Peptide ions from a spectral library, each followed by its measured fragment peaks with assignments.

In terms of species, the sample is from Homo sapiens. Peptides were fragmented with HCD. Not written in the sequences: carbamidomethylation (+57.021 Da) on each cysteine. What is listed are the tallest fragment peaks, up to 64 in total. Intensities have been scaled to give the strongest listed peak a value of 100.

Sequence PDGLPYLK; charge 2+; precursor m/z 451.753
120.0811	75	?
122.0814	21	?
129.0659	7	?
129.1025	36	y1-H2O
130.0655	10	?
130.0865	29	y1-NH3
132.0809	6	?
136.0759	17	Imm-Y
141.1021	9	?
147.1130	47	y1
159.0918	66	?
170.0604	6	?
173.1289	13	?
175.1192	22	?
185.0923	35	a2
187.0861	14	?
189.0874	10	?
201.1239	7	?
213.0871	44	b2
217.0821	6	?
219.1495	47	?
233.1284	6	?
233.1649	73	?
247.1441	16	?
260.1979	20	y2
261.1241	18	?
261.1595	18	?
270.1079	24	b3
288.2030	17	?
310.1765	11	?
312.1556	6	?
332.1283	6	?
337.1871	30	?
355.1976	32	a4
374.2078	17	int(LPY)
379.2032	8	?
381.2134	6	?
383.1922	24	b4
387.2718	17	?
423.2597	7	y3
487.2640	11	?
500.3564	11	?
501.3130	31	?
512.2558	18	?
520.3136	96	y4
544.3155	7	?
572.3802	19	?
585.3655	12	?
588.3471	81	?
602.3102	6	?
615.3139	8	?
623.2835	14	?
631.3946	8	?
633.3943	6	y5
641.2966	71	?
656.3982	49	?
685.4627	14	?
690.4189	76	y6
701.4202	15	?
728.3934	9	a7
756.4007	8	b7
774.4258	29	?
788.3634	41	?
805.4460	100	y7
P(correct): 99%

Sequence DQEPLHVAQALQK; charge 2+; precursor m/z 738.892
101.0715	31	Imm-Q
102.0559	15	Imm-E
110.0719	31	Imm-H
120.0812	21	?
127.0869	60	?
129.0667	14	?
129.1027	78	y1-H2O
130.0868	41	y1-NH3
133.0612	48	?
136.0760	28	?
147.1131	68	y1
167.0817	23	?
175.1197	30	?
183.1502	17	?
185.0930	18	?
195.0779	16	?
196.0615	18	?
216.0988	18	a2
227.0656	19	b2-NH3
229.0764	13	?
233.0959	25	?
240.0985	13	?
244.0934	100	b2
244.1654	46	?
257.0721	18	?
257.1615	28	y2-H2O
258.1445	51	y2-NH3
259.0757	15	?
275.1725	31	y2
357.2507	42	?
372.0986	22	?
373.1381	36	b3
390.2112	25	?
447.7616	32	y8(2+)
459.2957	14	y4
488.1439	28	?
552.8321	44	y10(2+)
553.2726	30	?
553.3461	37	?
608.8503	14	?
658.3873	28	y6
672.8766	16	y12-NH3(2+)
700.3435	52	?
720.3315	21	b6
730.3915	14	p-NH3(2+)
757.4640	32	y7
783.3849	13	?
819.4013	20	b7
831.3733	33	?
847.3885	14	?
890.4445	13	b8
894.5242	29	y8
902.4163	36	?
918.4239	18	?
973.4731	29	?
1060.5630	19	?
1089.5287	28	b10
1104.6649	43	y10
1116.5610	17	?
1136.5720	15	?
1202.5687	28	?
1203.6239	21	?
1234.6577	17	?
1235.6389	19	?
P(correct): 99%

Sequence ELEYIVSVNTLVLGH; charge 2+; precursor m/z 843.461
110.0716	5	Imm-H
120.0813	4	?
136.0762	20	Imm-Y
156.0773	9	y1
158.0930	6	?
175.1197	12	?
197.1292	14	?
213.0990	12	y2
215.1148	9	?
215.1398	19	a2
225.1239	14	b2-H2O
230.0777	4	?
232.1413	100	?
243.1344	18	b2
249.1605	5	int(YI-CO)
265.1189	5	int(EY-CO)
277.1553	4	int(YI)
293.1142	18	int(EY)
326.1827	17	y3
345.2251	26	?
354.1678	17	b3-H2O
372.1781	30	b3
406.1983	9	int(LEY)
416.2628	49	?
425.2509	11	y4
479.2632	4	?
489.2357	5	?
497.2716	9	?
507.2433	6	a4
515.3378	11	?
517.2281	14	b4-H2O
535.2425	17	b4
540.2672	4	?
578.2237	7	?
596.3406	9	?
603.3080	4	?
614.3604	7	?
620.3328	4	a5
628.4119	5	?
630.3167	5	b5-H2O
634.3100	4	?
639.3805	5	y6
644.2348	5	?
644.3719	4	?
648.3281	8	b5
661.2587	9	?
662.2452	6	?
679.2701	5	?
709.4240	4	?
710.4172	4	?
727.4352	4	?
753.4264	12	y7
754.4411	6	?
830.4609	4	?
852.4946	10	y8
861.3729	7	?
898.4377	5	?
921.5104	4	y9-H2O
939.5309	31	y9
1020.5771	4	y10-H2O
1021.5957	3	?
1038.5984	40	y10
1151.6853	13	y11
1314.7500	8	y12
P(correct): 99%

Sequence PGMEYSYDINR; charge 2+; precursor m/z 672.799
120.0813	3	?
127.0867	8	a2
129.1022	6	?
130.0862	4	?
135.0023	3	?
136.0755	4	Imm-Y
147.1129	3	?
155.0816	76	b2
157.0067	3	?
161.0738	4	?
175.1195	11	y1
182.0781	3	?
183.1144	4	?
203.6355	3	?
205.2713	4	?
207.0250	7	?
224.3988	4	?
238.1180	4	?
261.0907	19	int(ME)
262.1171	5	?
285.5153	4	?
286.1222	33	b3
289.1635	10	y2
330.5724	4	?
338.1814	6	?
369.1600	11	?
370.9633	5	?
387.1708	6	a4
402.2470	47	y3
415.1650	64	b4
469.2033	7	?
504.2549	7	?
517.2732	25	y4
571.7628	5	?
578.2307	26	b5
596.3587	5	?
614.4571	6	?
680.3399	35	y5
681.3339	6	?
730.1863	5	?
732.3551	16	?
767.3693	82	y6
810.3102	7	b7-H2O
913.4049	6	y7-NH3
930.4311	100	y7
934.4409	6	?
943.3586	19	b8
1059.4814	45	y8
1190.5050	23	y9
1191.5245	10	?
1247.5526	34	y10
P(correct): 99%

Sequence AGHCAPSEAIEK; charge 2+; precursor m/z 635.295
102.0558	10	Imm-E
110.0719	63	Imm-H
120.0814	4	?
129.1026	45	y1-H2O
130.0867	25	y1-NH3
136.0764	9	?
147.1131	44	y1
167.0942	5	?
175.1197	16	?
214.1201	8	?
219.0810	4	?
234.1468	4	?
238.1311	4	a3
240.1361	5	?
244.1295	4	?
244.1670	4	?
248.0870	9	?
248.1154	11	b3-H2O
248.1611	4	?
258.1454	33	y2-H2O
260.1985	10	?
261.1567	15	?
266.1255	43	b3
276.0822	15	?
276.1543	28	y2
283.1526	5	?
288.2032	16	?
298.1003	11	int(HC)
305.1822	9	?
362.1660	4	?
363.1130	5	?
385.1720	10	int(APSE)
389.2429	4	y3
398.1634	5	a4
405.6678	5	b8(2+)
406.1851	12	?
418.2690	8	?
423.2309	5	?
426.1548	17	b4
460.2787	9	y4
469.2031	4	a5
473.1634	5	?
491.1727	11	?
497.1951	21	b5
571.2711	23	y10(2+)
571.3529	29	?
571.7700	27	y10(2+)+i
572.3488	9	?
587.2702	14	?
618.2963	14	?
619.3131	4	?
626.8018	14	?
637.2444	9	?
637.3343	100	?
773.4045	31	y7
810.3334	8	b8
844.4398	25	y8
881.3516	22	b9
994.4565	5	b10
995.4434	4	?
1004.4772	32	y9
1076.4685	5	?
1087.4899	4	?
1123.4907	4	b11
P(correct): 99%

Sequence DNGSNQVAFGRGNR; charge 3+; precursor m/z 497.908
101.0714	6	Imm-Q
102.0554	5	?
110.0717	19	?
112.0873	7	Imm-R-NH3
120.0810	7	Imm-F
127.0867	11	?
129.1025	10	?
136.0758	11	?
143.0453	6	?
147.1128	7	?
155.0815	7	?
175.1191	20	y1
185.0561	18	?
195.0404	11	?
202.0822	9	a2
210.3572	12	?
212.0668	7	b2-H2O
213.0515	10	b2-NH3
226.1189	5	?
227.1029	4	?
230.0775	17	b2
243.1088	7	int(NQ)
244.1296	8	?
244.1659	7	?
270.0723	6	b3-NH3
280.1568	6	y5(2+)
293.0880	5	?
311.0992	13	?
329.1093	8	?
339.0938	6	?
341.2185	6	?
346.1839	5	y3
353.6911	9	y6(2+)
373.2096	5	?
389.2097	43	y7(2+)
394.2024	6	?
436.1100	5	?
438.2716	18	?
438.7440	45	y8(2+)
466.2231	19	?
469.2709	12	?
494.2604	13	y9-NH3(2+)
502.7732	31	y9(2+)
542.2796	13	y5-NH3
542.7715	9	?
551.2809	21	y10-NH3(2+)
559.7948	56	y10(2+)
594.8025	5	y11-NH3(2+)
603.3096	33	y11(2+)
606.3622	9	?
622.8154	7	y12-H2O(2+)
623.3130	10	y12-NH3(2+)
631.2877	4	?
631.8211	100	y12(2+)
671.3265	6	?
671.8178	8	?
685.3233	7	?
689.3470	10	y6-NH3
693.8356	5	?
694.3290	12	?
702.3250	6	?
760.3846	20	y7-NH3
857.4126	7	?
859.4500	6	y8-NH3
P(correct): 99%